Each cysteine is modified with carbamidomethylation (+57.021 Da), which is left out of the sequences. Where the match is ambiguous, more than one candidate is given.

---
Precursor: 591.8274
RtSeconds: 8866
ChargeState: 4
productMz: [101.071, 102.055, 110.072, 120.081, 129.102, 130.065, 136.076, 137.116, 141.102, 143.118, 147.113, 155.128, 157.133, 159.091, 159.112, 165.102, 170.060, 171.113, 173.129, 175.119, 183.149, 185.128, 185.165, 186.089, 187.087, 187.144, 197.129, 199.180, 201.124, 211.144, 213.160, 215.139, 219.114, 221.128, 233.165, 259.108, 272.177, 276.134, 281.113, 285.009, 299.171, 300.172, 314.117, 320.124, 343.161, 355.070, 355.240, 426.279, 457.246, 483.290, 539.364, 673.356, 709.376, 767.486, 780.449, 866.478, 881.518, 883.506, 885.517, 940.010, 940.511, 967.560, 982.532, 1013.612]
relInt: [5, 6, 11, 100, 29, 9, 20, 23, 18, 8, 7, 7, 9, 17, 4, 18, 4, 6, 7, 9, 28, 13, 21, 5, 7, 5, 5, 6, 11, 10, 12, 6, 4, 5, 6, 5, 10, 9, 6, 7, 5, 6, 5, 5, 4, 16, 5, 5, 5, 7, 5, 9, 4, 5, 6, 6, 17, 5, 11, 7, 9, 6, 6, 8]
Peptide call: FQPLFGDFAAEKKNQLELLR
Est. probability: 90%
Mods: none; From protein: Ribosome biogenesis regulatory protein homolog (RRS1, Q15050); Residues: 254-273; Taxon: Homo sapiens; Observed mass: 2363.280 Da; Stretches of unproven order: F1-Q2, P3-L4, G6-D7, F8-K12, N14-L19
Labelled peaks: Imm-F 120.081 | y7 885.517 | y16++ iso1 940.511 | y1 175.119 | b2 276.134 | y8 1013.612 | y16++ 940.010 | y13++ 780.449 | y15++ 866.478 | Imm-E 102.055 | int. FGD 320.124 | b2-NH3 259.108 | Imm-Q 101.071

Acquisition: The analysed material came from Homo sapiens. Sample details: material: breast tumour tissue (FFPE) spiked with super-SILAC mix. Protease: trypsin. Fragmentation mode: HCD.